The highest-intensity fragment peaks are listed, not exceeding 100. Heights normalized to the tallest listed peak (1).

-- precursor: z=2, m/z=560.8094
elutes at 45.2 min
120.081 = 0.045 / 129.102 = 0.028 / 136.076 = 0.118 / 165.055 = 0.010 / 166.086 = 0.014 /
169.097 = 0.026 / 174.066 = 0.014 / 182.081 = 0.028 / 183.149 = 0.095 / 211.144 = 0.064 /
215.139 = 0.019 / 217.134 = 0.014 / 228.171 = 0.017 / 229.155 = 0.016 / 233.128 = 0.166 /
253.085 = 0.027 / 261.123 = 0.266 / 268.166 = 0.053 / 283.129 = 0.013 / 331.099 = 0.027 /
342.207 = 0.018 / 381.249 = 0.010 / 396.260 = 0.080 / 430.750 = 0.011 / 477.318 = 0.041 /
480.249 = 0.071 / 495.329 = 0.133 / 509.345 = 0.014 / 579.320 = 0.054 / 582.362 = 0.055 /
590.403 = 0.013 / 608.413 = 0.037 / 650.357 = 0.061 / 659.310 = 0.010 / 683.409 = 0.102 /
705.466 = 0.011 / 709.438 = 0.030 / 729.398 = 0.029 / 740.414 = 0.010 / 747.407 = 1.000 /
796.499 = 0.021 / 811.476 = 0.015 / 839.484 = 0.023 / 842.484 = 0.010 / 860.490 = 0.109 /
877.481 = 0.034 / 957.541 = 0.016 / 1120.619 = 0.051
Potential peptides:
- YPLPAVKVSM(+15.99): very high
PTMs: oxidation on M10
Error: +3.9 ppm
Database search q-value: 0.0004
Measured neutral mass: 1119.604 Da
Residues the ladder does not order: K7-V8, S9-M10
Annotation:
- imm Y, 136.076
- PA internal, 169.097
- PL-CO internal, 183.149
- PL internal, 211.144
- VK internal, 228.171
- a2, 233.128
- y2, 253.085
- b2, 261.123
- PAV internal, 268.166
- LPAV internal, 381.249
- PAVK internal, 396.260
- y8++, 430.750
- y4, 480.249
- PAVKV internal, 495.329
- y5, 579.320
- PAVKVS internal, 582.362
- y6, 650.357
- y7-CH4SO, 683.409
- y7-H2O, 729.398
- y7, 747.407
- y8-H2O, 842.484
- y8, 860.490
- y9, 957.541

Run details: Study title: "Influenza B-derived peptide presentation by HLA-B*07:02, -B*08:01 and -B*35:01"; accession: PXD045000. Origin (species): Homo sapiens. Data were acquired on peptides that had not been treated with a protease. The mass spectrometer was Q Exactive.